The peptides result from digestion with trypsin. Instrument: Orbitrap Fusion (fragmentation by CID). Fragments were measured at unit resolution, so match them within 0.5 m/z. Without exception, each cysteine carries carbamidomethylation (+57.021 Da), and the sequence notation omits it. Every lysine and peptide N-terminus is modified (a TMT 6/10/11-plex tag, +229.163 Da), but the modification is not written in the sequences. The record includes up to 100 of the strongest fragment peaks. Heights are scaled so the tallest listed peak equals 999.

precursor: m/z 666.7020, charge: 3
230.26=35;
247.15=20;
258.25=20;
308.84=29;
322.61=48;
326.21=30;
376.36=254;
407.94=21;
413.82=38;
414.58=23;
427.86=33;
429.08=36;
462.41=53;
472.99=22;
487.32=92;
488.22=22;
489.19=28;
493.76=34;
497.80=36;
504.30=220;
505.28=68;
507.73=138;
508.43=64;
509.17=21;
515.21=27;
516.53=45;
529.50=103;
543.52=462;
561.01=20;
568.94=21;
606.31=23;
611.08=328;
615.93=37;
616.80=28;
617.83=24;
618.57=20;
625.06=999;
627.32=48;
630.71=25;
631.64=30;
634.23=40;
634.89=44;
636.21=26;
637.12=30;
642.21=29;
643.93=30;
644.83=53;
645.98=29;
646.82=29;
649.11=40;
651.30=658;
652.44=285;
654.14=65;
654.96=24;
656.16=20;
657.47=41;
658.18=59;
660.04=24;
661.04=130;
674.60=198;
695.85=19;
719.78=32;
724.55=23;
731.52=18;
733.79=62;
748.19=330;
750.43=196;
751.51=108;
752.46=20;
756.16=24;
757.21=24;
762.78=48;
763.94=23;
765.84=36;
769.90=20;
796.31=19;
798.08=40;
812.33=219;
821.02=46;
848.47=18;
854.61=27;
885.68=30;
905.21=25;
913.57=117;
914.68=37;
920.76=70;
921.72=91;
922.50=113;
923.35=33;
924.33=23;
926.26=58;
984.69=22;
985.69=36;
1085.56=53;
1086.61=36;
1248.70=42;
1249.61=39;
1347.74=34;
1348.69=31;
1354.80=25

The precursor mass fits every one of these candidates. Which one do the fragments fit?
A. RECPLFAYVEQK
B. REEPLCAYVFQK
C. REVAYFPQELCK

Answer: B (REEPLCAYVFQK). Matched fragment ions of the b and y series: 9 for A, 23 for B and 10 for C.

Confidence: very strong, 99%
Fragment ions: 376.36 y_1 | 504.30 y_2 | 651.30 y_3 | 750.43 y_4 | 913.57 y_5 | 1354.80 y_9 | 515.21 b_2 | 854.61 b_5 | 507.73 b_6++ | 1085.56 b_7 | 543.52 b_7++ | 1248.70 b_8 | 625.06 b_8++ | 1347.74 b_9 | 674.60 b_9++ | 748.19 b_10++ | 812.33 b_11++ | 487.32 a_2 or y_2-NH3 | 661.04 prec-H2O+++ | 505.28 y_2 M+1 | 652.44 y_3 M+1 | 751.51 y_4 M+1 | 914.68 y_5 M+1 | 1086.61 b_7 M+1 | 1249.61 b_8 M+1 | 1348.69 b_9 M+1